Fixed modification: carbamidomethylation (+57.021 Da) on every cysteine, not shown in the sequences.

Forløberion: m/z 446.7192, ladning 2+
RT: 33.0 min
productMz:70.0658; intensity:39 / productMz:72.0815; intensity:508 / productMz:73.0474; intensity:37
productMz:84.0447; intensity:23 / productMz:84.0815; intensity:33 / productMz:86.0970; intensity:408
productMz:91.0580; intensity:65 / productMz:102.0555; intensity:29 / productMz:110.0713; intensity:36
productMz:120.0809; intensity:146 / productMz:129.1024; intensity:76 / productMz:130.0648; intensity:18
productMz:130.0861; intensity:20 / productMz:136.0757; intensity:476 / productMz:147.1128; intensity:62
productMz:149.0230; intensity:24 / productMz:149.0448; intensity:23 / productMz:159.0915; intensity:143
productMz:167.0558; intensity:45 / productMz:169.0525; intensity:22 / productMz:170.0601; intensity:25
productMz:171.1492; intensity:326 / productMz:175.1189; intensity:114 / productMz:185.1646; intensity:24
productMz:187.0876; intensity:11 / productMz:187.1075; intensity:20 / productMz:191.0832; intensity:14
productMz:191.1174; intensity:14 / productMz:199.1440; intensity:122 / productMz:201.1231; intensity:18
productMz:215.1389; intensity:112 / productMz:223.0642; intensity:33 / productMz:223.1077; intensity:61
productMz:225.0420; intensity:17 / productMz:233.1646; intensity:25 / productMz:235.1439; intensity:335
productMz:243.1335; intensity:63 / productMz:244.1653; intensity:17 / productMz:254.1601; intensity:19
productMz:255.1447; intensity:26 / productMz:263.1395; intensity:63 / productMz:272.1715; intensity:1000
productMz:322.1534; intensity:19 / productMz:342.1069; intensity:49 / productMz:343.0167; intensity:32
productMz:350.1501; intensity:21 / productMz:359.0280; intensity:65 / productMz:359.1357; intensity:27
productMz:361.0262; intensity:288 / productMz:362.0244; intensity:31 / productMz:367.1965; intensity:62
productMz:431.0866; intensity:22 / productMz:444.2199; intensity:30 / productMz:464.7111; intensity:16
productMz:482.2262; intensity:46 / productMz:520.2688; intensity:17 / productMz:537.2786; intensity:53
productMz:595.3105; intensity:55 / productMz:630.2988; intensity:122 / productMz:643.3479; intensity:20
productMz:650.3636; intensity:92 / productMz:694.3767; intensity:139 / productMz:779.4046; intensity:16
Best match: VYWGDPR
Confidence: moderate
Precursor neutral mass: 891.424 Da
Peak annotations:
mz,ion
175.1189,y1
272.1715,y2
444.2199,y4
630.2988,y5
263.1395,b2
254.1601,y2-H2O
255.1447,y2-NH3
235.1439,a2
322.1534,int YW-CO
350.1501,int YW
359.1357,int WGD
70.0658,imm P
72.0815,imm V
136.0757,imm Y
159.0915,imm W

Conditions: Proteogenomic comparison of the nitrogen-fixing actinobacterium Frankia alni in symbiosis (Alnus glutinosa root nodules, 21 days after inoculation) with nitrogen-replete pure cultures grown on propionate and ammonium. Proteins were quantified by spectral counting to find those more or less abundant in nodules. The digest was prepared with trypsin. Spectra were acquired on Q Exactive HF.